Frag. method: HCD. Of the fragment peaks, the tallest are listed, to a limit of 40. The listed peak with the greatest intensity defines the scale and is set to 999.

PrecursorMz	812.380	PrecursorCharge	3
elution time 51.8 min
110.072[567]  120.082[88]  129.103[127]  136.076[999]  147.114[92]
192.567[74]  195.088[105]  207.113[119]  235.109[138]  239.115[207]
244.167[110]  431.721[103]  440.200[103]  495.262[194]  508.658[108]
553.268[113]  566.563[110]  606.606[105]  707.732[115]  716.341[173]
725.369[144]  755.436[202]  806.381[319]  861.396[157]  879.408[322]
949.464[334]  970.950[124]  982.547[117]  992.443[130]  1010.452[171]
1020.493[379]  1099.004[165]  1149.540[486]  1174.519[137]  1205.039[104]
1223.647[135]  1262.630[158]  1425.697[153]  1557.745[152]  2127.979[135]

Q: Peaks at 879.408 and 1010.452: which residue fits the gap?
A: The gap comes to 131.044. The residue that fits is methionine (M), residue mass 131.040.

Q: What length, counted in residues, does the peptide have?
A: 21 residues long.

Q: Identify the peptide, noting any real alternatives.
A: HTTGVGYYMYIEASHMVYGQK (0.99)

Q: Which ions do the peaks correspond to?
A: 110.072 = immonium H; 129.103 = y1-H2O; 136.076 = immonium Y; 147.114 = y1; 239.115 = b2; 431.721 = y7^2; 440.200 = b8^2; 495.262 = y4; 553.268 = b6; 716.341 = b7; 725.369 = y6; 806.381 = parent-H2O^3; 861.396 = b8-H2O; 879.408 = b8; 949.464 = y8; 970.950 = b17^2; 992.443 = b9-H2O; 1010.452 = b9; 1020.493 = y9; 1099.004 = y19^2; 1149.540 = y10; 1262.630 = y11; 1425.697 = y12

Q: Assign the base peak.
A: For m/z 136.076, the assignment is immonium Y: the immonium ion of tyrosine.

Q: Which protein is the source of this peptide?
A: MAM domain-containing protein 2 (MAMDC2, Q7Z304), residues 546 to 566.